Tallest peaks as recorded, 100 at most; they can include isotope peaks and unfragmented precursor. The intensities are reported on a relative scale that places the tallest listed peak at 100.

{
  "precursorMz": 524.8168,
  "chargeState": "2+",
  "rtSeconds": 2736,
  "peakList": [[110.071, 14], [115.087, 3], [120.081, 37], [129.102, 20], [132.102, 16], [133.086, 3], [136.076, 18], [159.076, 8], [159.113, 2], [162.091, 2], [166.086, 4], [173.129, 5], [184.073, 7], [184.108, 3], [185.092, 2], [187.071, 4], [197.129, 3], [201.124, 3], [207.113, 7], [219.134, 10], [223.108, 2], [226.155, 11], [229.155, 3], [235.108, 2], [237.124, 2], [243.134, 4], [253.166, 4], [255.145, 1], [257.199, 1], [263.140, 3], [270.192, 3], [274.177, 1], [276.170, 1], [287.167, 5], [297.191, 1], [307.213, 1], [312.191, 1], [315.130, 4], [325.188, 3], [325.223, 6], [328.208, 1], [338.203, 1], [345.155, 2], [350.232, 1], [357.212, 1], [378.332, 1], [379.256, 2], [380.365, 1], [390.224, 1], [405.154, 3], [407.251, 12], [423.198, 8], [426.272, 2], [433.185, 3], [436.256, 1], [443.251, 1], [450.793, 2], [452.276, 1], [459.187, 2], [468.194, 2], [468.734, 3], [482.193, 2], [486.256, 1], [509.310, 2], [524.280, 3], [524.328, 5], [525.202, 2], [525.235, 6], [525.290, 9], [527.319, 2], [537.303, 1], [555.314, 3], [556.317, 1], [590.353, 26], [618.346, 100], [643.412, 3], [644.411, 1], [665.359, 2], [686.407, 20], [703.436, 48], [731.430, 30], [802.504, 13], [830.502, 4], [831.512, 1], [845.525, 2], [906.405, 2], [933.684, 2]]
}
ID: LRHPNIVSL (confidence 99%)
Modified residues: none; Monoisotopic mass: 1047.6189 Da; Mass error: +0.1 ppm; Explained intensity: 51%; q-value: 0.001; Protein's organism: Homo sapiens
Ion assignments: 110.07 -> immonium H; 132.10 -> y1; 201.12 -> y2-H2O; 219.13 -> y2; 253.17 -> b2-NH3; 270.19 -> b2; 325.19 -> int(PNI); 357.21 -> b6-H2O(2+); 379.26 -> a3; 390.22 -> y7(2+); 407.25 -> b3; 527.32 -> y5-H2O; 590.35 -> a5; 618.35 -> b5; 703.44 -> a6; 731.43 -> b6; 802.50 -> a7; 830.50 -> b7; 831.51 -> b7 iso1

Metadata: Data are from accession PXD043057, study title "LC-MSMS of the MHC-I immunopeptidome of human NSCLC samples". Organism: Homo sapiens. Sample conditions: material: lung tumor tissue; clinical group: non-small cell lung carcinoma; extract: MHC class I immunoprecipitation (W6/32), eluted peptides. The analysis was done without digesting the sample with a protease. The measurements were made on orbitrap.